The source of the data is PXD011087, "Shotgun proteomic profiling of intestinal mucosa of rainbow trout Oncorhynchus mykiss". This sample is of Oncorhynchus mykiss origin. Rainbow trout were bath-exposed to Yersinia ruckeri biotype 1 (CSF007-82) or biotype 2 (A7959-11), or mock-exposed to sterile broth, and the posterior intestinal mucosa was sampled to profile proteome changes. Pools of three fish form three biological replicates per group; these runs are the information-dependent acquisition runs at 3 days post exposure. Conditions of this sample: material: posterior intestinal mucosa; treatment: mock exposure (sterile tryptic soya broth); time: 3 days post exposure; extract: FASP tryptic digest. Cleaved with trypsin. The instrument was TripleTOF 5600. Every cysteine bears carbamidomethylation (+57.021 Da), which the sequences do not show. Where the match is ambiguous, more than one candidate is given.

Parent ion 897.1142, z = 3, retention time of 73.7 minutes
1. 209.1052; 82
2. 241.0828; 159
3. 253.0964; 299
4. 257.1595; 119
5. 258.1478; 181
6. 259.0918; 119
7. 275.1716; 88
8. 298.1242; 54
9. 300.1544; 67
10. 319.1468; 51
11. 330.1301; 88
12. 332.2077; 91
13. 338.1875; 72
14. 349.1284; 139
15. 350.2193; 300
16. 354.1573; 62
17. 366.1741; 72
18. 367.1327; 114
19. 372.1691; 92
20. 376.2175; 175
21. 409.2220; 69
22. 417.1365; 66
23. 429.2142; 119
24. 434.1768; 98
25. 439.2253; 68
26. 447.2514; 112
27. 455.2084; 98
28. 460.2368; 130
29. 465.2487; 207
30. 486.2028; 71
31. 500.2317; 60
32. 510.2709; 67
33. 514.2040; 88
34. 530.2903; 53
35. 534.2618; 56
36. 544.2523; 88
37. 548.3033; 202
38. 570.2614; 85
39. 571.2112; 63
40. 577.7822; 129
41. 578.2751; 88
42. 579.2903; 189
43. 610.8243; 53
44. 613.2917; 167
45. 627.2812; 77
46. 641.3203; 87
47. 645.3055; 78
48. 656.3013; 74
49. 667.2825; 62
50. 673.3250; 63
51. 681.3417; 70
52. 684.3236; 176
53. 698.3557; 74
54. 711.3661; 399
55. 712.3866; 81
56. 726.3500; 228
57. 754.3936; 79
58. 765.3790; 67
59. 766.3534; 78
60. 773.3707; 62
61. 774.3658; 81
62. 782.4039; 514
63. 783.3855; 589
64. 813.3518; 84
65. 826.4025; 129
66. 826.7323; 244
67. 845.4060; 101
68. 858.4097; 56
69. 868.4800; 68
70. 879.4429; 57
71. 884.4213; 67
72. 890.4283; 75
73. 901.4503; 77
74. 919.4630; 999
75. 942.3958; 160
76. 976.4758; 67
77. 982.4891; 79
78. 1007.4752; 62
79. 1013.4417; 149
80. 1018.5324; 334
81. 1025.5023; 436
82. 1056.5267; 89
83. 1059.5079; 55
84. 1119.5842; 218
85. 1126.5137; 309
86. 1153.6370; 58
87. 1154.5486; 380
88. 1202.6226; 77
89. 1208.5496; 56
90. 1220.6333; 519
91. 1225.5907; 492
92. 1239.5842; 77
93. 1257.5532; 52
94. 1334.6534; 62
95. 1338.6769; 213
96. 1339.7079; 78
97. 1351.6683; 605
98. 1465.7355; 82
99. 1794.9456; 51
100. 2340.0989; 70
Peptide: VIHDNFGIEEALMTTVHAYTATQK
Certainty: confident, 99%
Share of listed intensity explained: 68% | Cleavages seen: 20 of 23 | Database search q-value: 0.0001 | Neutral mass: 2688.321 Da
Peak assignments: [(209.1052, "int HA"), (241.0828, "int EE-H2O"), (257.1595, "y2-H2O+"), (258.1478, "y2-NH3+"), (259.0918, "int EE"), (275.1716, "y2+"), (300.1544, "int GIE"), (330.1301, "int EEA"), (332.2077, "b3-H2O+"), (350.2193, "b3+"), (372.1691, "int HAY"), (376.2175, "y3+"), (409.2220, "int TVHA"), (447.2514, "y4+"), (460.2368, "y8++"), (465.2487, "b4+"), (514.2040, "int HDNF"), (530.2903, "y5-H2O+"), (548.3033, "y5+"), (577.7822, "b10++"), (579.2903, "b5+"), (610.8243, "y11++"), (613.2917, "b11++"), (711.3661, "y6+"), (726.3500, "b6+"), (765.3790, "b7-H2O+"), (766.3534, "b7-NH3+"), (782.4039, "y7+"), (783.3855, "b7+"), (826.4025, "y22+++"), (826.7323, "y22+++ M+1"), (879.4429, "b8-NH3+"), (901.4503, "y8-H2O+"), (919.4630, "y8+"), (982.4891, "y18++"), (1007.4752, "b9-H2O+"), (1018.5324, "y9+"), (1025.5023, "b9+"), (1119.5842, "y10+"), (1154.5486, "b10+"), (1202.6226, "y11-H2O+"), (1208.5496, "b11-NH3+"), (1220.6333, "y11+"), (1225.5907, "b11+"), (1334.6534, "y12-NH3+"), (1338.6769, "b12+"), (1351.6683, "y12+"), (2340.0989, "y21+")]